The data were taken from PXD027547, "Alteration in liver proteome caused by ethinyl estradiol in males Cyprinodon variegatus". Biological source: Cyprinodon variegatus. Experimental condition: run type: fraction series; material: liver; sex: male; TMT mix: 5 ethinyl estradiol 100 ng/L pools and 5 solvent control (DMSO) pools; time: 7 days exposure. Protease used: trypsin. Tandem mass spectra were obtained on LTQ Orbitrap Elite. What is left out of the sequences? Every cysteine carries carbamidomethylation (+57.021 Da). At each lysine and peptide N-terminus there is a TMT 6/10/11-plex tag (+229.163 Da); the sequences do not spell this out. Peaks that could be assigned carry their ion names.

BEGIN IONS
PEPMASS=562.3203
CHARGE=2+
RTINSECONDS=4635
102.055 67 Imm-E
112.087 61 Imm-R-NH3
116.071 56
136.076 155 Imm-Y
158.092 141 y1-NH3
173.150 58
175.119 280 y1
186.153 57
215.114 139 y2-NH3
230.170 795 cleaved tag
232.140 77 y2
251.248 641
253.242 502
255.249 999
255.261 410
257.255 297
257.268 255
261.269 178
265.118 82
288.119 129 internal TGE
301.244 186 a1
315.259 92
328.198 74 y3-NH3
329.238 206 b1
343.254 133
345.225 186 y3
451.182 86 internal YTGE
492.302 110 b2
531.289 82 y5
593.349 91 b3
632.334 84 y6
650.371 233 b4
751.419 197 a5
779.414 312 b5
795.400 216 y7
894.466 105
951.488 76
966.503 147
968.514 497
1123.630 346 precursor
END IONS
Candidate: VYTGEIGR
Confidence: confident, 99%
PTMs: only the fixed ones | Elemental formula: C47[13C]4H83N12[15N]O15 | Calculated mass: 1122.6236 Da | Precursor mass error: +2.2 ppm | Share of listed intensity explained: 48% | Protein match: NADPH--cytochrome P450 reductase (POR, A0A3Q2CN51)